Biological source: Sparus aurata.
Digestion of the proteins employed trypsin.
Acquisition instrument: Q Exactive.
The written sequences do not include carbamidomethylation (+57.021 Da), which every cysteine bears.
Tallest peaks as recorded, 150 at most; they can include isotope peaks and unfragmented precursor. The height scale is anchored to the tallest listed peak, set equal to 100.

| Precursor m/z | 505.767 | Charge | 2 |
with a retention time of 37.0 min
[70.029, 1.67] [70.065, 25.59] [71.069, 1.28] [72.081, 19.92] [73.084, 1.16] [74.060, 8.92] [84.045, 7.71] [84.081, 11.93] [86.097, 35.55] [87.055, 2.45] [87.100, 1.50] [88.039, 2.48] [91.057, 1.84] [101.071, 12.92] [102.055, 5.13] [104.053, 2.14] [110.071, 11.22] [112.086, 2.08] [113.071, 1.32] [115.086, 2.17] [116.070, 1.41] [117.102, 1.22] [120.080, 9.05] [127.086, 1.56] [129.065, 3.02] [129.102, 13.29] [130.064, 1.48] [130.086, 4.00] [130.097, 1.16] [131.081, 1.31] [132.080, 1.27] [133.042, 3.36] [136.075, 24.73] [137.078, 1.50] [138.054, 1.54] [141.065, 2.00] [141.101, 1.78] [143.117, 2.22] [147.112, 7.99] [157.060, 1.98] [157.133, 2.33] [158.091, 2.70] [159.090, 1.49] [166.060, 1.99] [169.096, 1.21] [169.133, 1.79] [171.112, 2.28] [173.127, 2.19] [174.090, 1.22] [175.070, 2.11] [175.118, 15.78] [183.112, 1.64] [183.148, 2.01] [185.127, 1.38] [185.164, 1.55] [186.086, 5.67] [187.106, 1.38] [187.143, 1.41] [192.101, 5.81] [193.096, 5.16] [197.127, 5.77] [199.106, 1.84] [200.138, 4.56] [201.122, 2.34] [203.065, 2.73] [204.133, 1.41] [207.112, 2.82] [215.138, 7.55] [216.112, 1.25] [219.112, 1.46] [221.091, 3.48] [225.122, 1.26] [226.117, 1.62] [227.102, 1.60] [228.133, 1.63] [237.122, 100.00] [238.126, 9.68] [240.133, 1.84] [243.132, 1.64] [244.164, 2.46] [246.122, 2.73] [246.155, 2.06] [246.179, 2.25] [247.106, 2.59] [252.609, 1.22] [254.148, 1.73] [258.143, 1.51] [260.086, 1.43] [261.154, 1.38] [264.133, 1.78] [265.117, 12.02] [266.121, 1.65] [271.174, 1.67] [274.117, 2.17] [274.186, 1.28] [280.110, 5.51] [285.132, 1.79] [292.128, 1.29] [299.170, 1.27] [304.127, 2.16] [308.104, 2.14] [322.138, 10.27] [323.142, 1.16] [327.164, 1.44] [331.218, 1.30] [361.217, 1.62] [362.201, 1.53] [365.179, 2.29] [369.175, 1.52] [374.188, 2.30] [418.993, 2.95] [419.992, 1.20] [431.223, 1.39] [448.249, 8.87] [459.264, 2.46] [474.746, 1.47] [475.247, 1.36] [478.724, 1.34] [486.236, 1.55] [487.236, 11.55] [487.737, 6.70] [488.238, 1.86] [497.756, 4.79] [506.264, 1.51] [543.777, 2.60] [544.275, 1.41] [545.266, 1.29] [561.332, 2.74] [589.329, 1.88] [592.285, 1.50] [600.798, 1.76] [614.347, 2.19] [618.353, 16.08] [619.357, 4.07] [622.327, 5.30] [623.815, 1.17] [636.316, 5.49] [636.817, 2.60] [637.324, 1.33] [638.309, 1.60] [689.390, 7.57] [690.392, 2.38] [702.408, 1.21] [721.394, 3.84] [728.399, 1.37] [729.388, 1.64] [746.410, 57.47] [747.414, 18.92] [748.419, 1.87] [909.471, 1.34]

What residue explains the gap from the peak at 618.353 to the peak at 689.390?
The gap amounts to 71.037; the matching residue is alanine (A) at residue mass 71.037.

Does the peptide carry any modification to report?
None.

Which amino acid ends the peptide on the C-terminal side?
Residue: arginine (R).

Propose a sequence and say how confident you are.
TYGAGLSSVR
Probability correct: 0.99

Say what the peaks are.
- 175.12: y1
- 274.19: y2
- 361.22: y3
- 448.25: y4
- 561.33: y5
- 618.35: y6
- 689.39: y7
- 746.41: y8
- 909.47: y9
- 265.12: b2
- 322.14: b3
- 158.09: y1-NH3
- 431.22: y4-NH3
- 728.40: y8-H2O
- 729.39: y8-NH3
- 247.11: b2-H2O
- 304.13: b3-H2O
- 545.27: b6-H2O
- 74.06: a1
- 237.12: a2
- 101.07: int GA-CO
- 129.07: int GA
- 143.12: int GL-CO
- 157.06: int SS-H2O
- 169.10: int SV-H2O
- 171.11: int GL
- 173.13: int LS-CO
- 175.07: int SS
- 183.11: int LS-H2O
- 186.09: int GAG
- 187.11: int SV
- 193.10: int YG-CO
- 201.12: int LS
- 221.09: int YG
- 240.13: int GLS-H2O
- 258.14: int GLS
- 292.13: int YGA
- 299.17: int GAGL
- 72.08: imm. V
- 86.10: imm. L/I
- 112.09: imm. R-NH3
- 136.08: imm. Y
- 73.08: imm. V isotope
- 87.10: imm. L/I isotope
- 137.08: imm. Y isotope
- 238.13: a2 isotope
- 266.12: b2 isotope
- 323.14: b3 isotope
- 619.36: y6 isotope
- 690.39: y7 isotope
- 747.41: y8 isotope
- 748.42: y8 2nd isotope

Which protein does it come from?
2-amino-3-ketobutyrate coenzyme A ligase, mitochondrial (GCAT, A0A671YMF8), residues 100 to 109.

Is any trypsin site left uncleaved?
No site was missed.

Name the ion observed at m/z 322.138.
m/z 322.138 is assigned as b3, that is, the first 3 residues (TYG), charge 1+.

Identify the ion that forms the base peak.
Assignment for m/z 237.122: a2, i.e. the first 2 residues (TY), charge 1+, minus CO.